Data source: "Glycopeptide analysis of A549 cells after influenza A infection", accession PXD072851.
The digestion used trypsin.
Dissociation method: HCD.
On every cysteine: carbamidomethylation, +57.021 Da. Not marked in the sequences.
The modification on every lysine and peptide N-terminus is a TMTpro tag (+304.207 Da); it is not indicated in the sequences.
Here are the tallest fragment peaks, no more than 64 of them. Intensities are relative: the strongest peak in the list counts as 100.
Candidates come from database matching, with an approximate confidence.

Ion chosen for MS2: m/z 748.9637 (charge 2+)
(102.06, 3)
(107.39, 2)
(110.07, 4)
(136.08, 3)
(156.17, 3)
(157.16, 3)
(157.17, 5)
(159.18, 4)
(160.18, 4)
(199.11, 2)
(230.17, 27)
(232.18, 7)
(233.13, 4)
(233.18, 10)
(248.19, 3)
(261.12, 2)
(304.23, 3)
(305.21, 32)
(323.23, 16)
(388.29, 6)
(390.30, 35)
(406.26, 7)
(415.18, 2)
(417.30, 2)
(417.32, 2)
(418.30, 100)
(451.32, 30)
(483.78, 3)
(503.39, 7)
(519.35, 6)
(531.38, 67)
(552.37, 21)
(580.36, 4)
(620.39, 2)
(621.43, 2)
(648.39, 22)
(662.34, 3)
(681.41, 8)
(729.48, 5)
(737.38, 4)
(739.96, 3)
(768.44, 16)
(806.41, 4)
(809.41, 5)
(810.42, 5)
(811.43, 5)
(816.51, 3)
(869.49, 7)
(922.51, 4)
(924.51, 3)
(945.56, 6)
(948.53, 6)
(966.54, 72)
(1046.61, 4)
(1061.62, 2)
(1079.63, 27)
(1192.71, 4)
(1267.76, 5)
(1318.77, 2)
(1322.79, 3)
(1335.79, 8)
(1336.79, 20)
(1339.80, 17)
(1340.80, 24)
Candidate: ILPTSETK, probability 0.99
PTMs: only the fixed ones; Formula: C55[13C]14H119N11[15N]4O20; Calculated mass: 1495.9107 Da; Precursor mass error: +1.4 ppm; Intensity explained: 63%; Protein match: Protein SON (SON, P18583); Residues: 1566-1573; Taxon: Homo sapiens; Order not fixed by the main ion series: none
Peak assignments:
- imm(E), 102.06
- int. PT, 199.11
- cleaved tag, 305.21
- a1, 390.30
- int. PTSE, 415.18
- b1, 418.30
- y1, 451.32
- y6^2, 483.78
- a2, 503.39
- b2, 531.38
- y2, 552.37
- y3, 681.41
- b4, 729.48
- precursor-18^2, 739.96
- y4, 768.44
- b5, 816.51
- y5, 869.49
- b6, 945.56
- y6-18, 948.53
- y6, 966.54
- b7, 1046.61
- y7-18, 1061.62
- y7, 1079.63